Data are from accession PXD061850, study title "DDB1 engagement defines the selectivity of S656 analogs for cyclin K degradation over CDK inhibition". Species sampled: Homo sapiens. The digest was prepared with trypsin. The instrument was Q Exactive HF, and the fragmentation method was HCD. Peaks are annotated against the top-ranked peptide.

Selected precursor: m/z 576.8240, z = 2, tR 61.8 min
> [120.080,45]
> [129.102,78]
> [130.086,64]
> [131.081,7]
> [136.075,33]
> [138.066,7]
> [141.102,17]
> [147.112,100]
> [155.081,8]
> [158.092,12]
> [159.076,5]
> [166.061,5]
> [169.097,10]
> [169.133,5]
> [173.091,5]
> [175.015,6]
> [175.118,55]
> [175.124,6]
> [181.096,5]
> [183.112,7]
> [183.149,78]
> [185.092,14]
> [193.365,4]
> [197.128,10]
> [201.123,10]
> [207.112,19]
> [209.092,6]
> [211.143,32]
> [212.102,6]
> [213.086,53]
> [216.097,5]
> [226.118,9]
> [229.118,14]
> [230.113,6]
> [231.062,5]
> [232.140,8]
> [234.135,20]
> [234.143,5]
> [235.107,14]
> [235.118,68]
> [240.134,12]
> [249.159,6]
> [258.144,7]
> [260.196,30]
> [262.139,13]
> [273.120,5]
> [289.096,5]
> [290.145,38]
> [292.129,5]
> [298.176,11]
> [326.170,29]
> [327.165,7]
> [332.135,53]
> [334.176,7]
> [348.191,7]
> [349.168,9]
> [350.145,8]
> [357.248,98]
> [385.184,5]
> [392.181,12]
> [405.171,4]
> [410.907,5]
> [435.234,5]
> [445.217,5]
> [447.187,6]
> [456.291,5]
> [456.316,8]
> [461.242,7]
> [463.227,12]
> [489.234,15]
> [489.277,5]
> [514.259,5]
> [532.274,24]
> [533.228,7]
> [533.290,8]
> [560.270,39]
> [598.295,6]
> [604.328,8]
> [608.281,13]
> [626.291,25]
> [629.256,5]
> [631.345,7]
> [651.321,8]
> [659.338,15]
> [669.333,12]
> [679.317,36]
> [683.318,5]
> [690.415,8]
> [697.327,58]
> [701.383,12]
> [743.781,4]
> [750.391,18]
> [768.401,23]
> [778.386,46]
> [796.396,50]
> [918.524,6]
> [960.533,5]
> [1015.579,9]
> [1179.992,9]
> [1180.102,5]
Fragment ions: y1+ (147.112), y2+ (260.196), y3+ (357.248), y4+ (456.316), y6+ (690.415), y8+ (918.524), y9+ (1015.579), b2+ (235.118), b3+ (350.145), b4+ (463.227), b5+ (626.291), b6+ (697.327), b6++ (349.168), b7+ (796.396), y1-H2O+ (129.102), y1-NH3+ (130.086), b3-H2O+ (332.135), b4-H2O+ (445.217), b5-H2O+ (608.281), b6-H2O+ (679.317), b7-H2O+ (778.386), a4+ (435.234), a5+ (598.295), a6+ (669.333), a7+ (768.401), internal VP-CO (169.133), internal PI-CO (183.149), internal PD-CO (185.092), internal VP (197.128), internal DI-CO (201.123), internal YA-CO (207.112), internal PI (211.143), internal PD (213.086), internal DI (229.118), internal YA (235.107), internal PDI (326.170), internal YAV (334.176), internal IYA (348.191), internal DIY (392.181), internal PDIY (489.234), internal PDIYA (560.270), internal PDIYAV (659.338), immonium Y (136.075)
Top candidate: HPDIYAVPIK
Estimated probability: 0.99
Modifications: none
Elemental formula: C55H85N13O14
Monoisotopic mass: 1151.6339 Da
Share of listed intensity explained: 69%
From protein: Tight junction protein 2 (TJP2, Q9UDY2)
Position in protein: 1114-1123
Organism: Homo sapiens
Neutral mass: 1151.633 Da
Order not fixed by the main ion series: none